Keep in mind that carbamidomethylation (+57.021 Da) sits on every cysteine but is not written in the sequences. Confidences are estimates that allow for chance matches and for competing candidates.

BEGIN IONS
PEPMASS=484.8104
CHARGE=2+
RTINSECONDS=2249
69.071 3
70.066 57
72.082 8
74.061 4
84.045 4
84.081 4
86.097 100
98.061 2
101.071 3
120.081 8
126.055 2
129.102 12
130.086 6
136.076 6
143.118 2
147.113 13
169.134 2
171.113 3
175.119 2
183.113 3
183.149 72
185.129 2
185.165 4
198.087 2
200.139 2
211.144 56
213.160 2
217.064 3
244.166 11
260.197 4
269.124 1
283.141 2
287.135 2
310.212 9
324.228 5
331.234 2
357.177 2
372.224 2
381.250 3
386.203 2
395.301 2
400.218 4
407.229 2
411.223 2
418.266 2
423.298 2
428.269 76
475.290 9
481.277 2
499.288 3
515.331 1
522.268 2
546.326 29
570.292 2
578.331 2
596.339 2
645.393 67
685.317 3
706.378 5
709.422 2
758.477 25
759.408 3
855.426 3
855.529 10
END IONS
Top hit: IPIVAGSALK, confident, 99%
PTMs: none; Chemical formula: C45H81N11O12; Monoisotopic mass: 967.6066 Da; Intensity explained: 85%; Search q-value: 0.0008; From protein: Elongation factor Tu (tuf, P74227); Residues: 168-177; Species: Synechocystis sp.; Specificity: one end was not made by the enzyme; Order taken from the database: none
Peak identities:
ion	m/z
imm. P	70.066
imm. V	72.082
imm. K-NH3	84.081
imm. L/I	86.097
y1-H2O+	129.102
y1-NH3+	130.086
int(VA-CO)	143.118
y1+	147.113
int(VA)	171.113
a2+	183.149
int(AL)	185.129
int(IV-CO)	185.165
b2+	211.144
int(IV)	213.160
y2+	260.197
int(AGSA)	287.135
int(PIV)	310.212
b3+	324.228
y3+	331.234
int(PIVA)	381.250
a4+	395.301
y4+	418.266
b4+	423.298
y9++	428.269
y5+	475.290
y6+	546.326
y7+	645.393
b8+	709.422
y8+	758.477
y9+	855.529

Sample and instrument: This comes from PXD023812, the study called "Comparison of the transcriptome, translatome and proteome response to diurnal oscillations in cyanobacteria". The origin of the sample is Synechocystis sp. PCC 6803 substr. GT-I. Sample conditions: strain: PCC 6803 substrain GT-I; material: cells; medium: BG-11; setting: turbidostat photobioreactor, artificial day-night light regime, 7% CO2. The digesting enzyme was trypsin. Recorded with HCD fragmentation (instrument: Q Exactive HF).